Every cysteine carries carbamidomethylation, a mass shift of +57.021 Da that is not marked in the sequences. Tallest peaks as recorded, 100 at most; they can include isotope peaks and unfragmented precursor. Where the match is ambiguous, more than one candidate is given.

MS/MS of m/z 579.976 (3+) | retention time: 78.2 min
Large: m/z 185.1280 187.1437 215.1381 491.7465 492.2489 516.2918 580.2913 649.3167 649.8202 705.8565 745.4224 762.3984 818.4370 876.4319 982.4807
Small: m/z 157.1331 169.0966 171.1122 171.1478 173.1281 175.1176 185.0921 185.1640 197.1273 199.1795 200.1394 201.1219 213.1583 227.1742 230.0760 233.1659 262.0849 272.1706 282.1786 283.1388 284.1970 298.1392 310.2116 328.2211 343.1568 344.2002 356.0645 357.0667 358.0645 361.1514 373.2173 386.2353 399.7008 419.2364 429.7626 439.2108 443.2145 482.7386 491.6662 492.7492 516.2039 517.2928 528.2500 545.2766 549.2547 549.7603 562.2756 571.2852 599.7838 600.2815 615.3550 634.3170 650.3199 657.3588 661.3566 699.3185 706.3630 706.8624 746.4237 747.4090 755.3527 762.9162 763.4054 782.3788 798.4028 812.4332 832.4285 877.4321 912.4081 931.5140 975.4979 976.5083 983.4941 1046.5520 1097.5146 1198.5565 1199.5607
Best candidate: LTIIVTDPSHCNVLR (prob. 90%)
Modifications: only the fixed ones
Monoisotopic mass: 1736.9243 Da
Intensity explained: 38%
Precursor neutral mass: 1736.906 Da
Peaks accounted for:
| m/z | ion |
|---|---|
| 175.1176 | y1 |
| 187.1437 | a2 |
| 197.1273 | b2-H2O |
| 215.1381 | b2 |
| 310.2116 | b3-H2O |
| 328.2211 | b3 |
| 399.7008 | y6²⁺ |
| 443.2145 | y7²⁺ |
| 482.7386 | y8-H2O²⁺ |
| 491.7465 | y8²⁺ |
| 492.2489 | y8²⁺ M+1 |
| 492.7492 | y8²⁺ M+2 |
| 549.2547 | y9²⁺ |
| 549.7603 | y9²⁺ M+1 |
| 599.7838 | y10²⁺ |
| 600.2815 | y10²⁺ M+1 |
| 649.3167 | y11²⁺ |
| 649.8202 | y11²⁺ M+1 |
| 650.3199 | y11²⁺ M+2 |
| 705.8565 | y12²⁺ |
| 706.3630 | y12²⁺ M+1 |
| 706.8624 | y12²⁺ M+2 |
| 762.3984 | y13²⁺ |
| 798.4028 | y6 |
| 982.4807 | y8 |
| 1097.5146 | y9 |
| 1198.5565 | y10 |
| 1199.5607 | y10 M+1 |
Probably mixed in: NDIAINELMK/2 at m/z 580.80, with b2 230.0760, b3 343.1568, y5 634.3170, y7 818.4370, y9 1046.5520

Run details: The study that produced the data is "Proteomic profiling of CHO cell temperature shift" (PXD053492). The sample is from Cricetulus griseus. The sample: strain: CHO-K1 (monoclonal antibody producing); material: cells; medium: SFM-II; treatment: temperature shift to 31 °C. The proteins had been digested by trypsin. How were the spectra acquired? On Orbitrap Eclipse, using HCD.